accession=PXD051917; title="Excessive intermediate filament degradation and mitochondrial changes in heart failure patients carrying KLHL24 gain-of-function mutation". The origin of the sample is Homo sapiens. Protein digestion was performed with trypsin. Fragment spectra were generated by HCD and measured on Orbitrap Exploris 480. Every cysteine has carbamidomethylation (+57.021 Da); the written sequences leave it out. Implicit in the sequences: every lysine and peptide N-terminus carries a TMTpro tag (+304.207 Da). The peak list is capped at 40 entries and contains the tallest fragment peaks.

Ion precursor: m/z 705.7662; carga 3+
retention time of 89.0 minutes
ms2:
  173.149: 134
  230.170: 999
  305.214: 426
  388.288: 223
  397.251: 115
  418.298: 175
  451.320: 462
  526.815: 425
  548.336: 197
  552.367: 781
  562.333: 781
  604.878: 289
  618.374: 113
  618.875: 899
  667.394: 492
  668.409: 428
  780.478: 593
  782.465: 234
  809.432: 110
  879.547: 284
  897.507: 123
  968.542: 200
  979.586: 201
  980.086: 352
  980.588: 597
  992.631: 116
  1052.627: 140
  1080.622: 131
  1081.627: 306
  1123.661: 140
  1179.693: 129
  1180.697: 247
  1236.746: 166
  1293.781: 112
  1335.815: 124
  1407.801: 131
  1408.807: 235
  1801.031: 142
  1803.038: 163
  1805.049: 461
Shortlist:
#1 GKEEALVLDTK 99%
Mods: only the fixed ones
Molecular formula: C76[13C]21H166N16[15N]6O28
Precursor mass error: -0.0 ppm
Explained intensity: 52%
Bond coverage: 7 of 10
Peak annotations: 305.214 cleaved tag | 451.320 y1+ | 526.815 b4++ | 552.367 y2+ | 562.333 b5++ | 618.875 b6++ | 667.394 y3+ | 668.409 b7++ | 780.478 y4+ | 782.465 b9++ | 879.547 y5+ | 992.631 y6+ | 1052.627 b4+ | 1123.661 b5+ | 1236.746 b6+ | 1335.815 b7+